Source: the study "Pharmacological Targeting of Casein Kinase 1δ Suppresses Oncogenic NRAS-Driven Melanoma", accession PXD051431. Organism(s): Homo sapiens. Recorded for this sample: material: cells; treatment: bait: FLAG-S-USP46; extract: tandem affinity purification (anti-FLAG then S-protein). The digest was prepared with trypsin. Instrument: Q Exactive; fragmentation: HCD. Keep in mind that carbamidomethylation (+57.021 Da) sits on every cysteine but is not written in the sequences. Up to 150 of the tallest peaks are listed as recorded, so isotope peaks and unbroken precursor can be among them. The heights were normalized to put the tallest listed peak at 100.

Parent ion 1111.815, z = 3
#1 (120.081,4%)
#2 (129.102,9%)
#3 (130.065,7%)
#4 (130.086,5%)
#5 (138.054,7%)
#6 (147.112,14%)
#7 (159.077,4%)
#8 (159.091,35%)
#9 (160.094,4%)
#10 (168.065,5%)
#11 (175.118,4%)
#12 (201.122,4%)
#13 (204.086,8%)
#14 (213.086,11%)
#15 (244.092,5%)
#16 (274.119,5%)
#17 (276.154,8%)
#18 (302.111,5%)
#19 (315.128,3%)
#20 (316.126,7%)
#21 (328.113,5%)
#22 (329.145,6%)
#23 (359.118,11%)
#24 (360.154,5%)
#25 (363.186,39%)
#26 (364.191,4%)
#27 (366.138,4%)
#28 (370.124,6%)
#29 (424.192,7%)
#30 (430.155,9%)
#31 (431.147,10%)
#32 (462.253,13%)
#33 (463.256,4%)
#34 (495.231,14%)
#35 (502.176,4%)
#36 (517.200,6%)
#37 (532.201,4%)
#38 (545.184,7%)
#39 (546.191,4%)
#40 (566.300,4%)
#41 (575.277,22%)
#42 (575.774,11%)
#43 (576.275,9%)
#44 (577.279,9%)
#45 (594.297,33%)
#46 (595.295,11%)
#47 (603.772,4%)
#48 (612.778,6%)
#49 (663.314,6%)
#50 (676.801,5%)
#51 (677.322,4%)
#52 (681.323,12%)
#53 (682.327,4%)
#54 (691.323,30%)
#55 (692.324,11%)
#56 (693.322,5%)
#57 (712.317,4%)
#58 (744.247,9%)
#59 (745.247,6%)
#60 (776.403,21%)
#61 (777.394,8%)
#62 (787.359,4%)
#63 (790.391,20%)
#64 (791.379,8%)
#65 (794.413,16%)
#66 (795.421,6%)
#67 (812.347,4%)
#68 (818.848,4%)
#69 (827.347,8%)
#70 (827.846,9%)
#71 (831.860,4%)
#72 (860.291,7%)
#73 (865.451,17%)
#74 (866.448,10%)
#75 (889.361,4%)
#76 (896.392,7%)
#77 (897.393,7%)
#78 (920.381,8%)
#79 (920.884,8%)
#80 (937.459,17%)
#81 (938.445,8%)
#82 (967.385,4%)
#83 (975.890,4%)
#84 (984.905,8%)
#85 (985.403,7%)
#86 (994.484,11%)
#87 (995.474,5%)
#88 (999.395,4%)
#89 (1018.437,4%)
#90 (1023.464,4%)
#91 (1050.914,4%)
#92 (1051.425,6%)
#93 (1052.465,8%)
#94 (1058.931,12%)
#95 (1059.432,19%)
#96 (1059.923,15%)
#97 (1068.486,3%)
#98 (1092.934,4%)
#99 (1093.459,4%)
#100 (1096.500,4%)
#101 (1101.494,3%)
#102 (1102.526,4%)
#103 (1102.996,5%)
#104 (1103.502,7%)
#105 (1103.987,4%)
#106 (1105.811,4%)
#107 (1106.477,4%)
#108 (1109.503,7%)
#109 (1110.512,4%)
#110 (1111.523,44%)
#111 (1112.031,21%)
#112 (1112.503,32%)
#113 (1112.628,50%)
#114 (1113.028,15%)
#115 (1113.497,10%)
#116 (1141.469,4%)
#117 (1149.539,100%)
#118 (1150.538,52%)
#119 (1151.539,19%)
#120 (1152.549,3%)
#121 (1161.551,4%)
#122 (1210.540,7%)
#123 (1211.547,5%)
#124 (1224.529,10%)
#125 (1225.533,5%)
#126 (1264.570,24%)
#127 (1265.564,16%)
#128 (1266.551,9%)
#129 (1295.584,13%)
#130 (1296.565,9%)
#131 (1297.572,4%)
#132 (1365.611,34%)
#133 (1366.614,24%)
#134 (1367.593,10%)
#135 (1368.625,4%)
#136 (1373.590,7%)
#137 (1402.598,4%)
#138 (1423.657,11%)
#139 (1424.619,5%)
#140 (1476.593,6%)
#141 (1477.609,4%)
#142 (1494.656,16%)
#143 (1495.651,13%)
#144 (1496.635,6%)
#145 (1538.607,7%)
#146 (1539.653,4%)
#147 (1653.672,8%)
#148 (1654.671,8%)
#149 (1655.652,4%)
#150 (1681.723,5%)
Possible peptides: {"ASAGHAVSIAQ(deam)DDAGADDWETDPDFVNDVSEK": "99%"}
Modifications: deamidation on Q11; Elemental formula: C140H205N37O58; Intensity explained: 64%; Bonds covered: 26 of 31; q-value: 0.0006; Protein match: Src substrate cortactin (CTTN, Q14247); Residues: 4-35; Residues the ladder does not order: A1-S2, A3-H5, N27-D28
Interpreted peaks:
147.112	y1
276.154	y2
363.186	y3
462.253	y4
691.323	y6
790.391	y7
937.459	y8
1052.465	y9
1149.539	y10
575.277	y10++
1264.570	y11
1365.611	y12
1494.656	y13
159.077	b2
424.192	b5
495.231	b6
594.297	b7
681.323	b8
794.413	b9
865.451	b10
994.484	b11
1109.503	b12
1224.529	b13
612.778	b13++
1295.584	b14
676.801	b15++
1423.657	b16
712.317	b16++
1653.672	b18
827.347	b18++
920.381	b19++
984.905	b20++
1092.934	b22++
1141.469	b23++
129.102	y1-H2O
130.086	y1-NH3
831.860	y14-H2O++
889.361	y15-H2O++
663.314	b8-H2O
776.403	b9-H2O
603.772	b13-H2O++
818.848	b18-NH3++
975.890	b20-H2O++
566.300	a7
1105.811	prec-H2O+++
201.122	internal-SI
213.086	internal-DP
244.092	internal-DAG
274.119	internal-DW-CO
302.111	internal-DW
315.128	internal-DAGA
316.126	internal-WE
328.113	internal-DPD
329.145	internal-VND
359.118	internal-DDAG
360.154	internal-PDF
532.201	internal-DWET
120.081	imm(F)
159.091	imm(W)
160.094	imm(W) M+1
364.191	y3 M+1
463.256	y4 M+1
575.774	y10++ M+1
576.275	y10++ M+2
595.295	b7 M+1
682.327	b8 M+1
692.324	y6 M+1
693.322	y6 M+2
795.421	b9 M+1
827.846	b18++ M+1
866.448	b10 M+1
920.884	b19++ M+1
985.403	b20++ M+1
1110.512	b12 M+1
1150.538	y10 M+1
1151.539	y10 M+2
1152.549	y10 M+3
1225.533	b13 M+1
1265.564	y11 M+1
1366.614	y12 M+1
1495.651	y13 M+1
1654.671	b18 M+1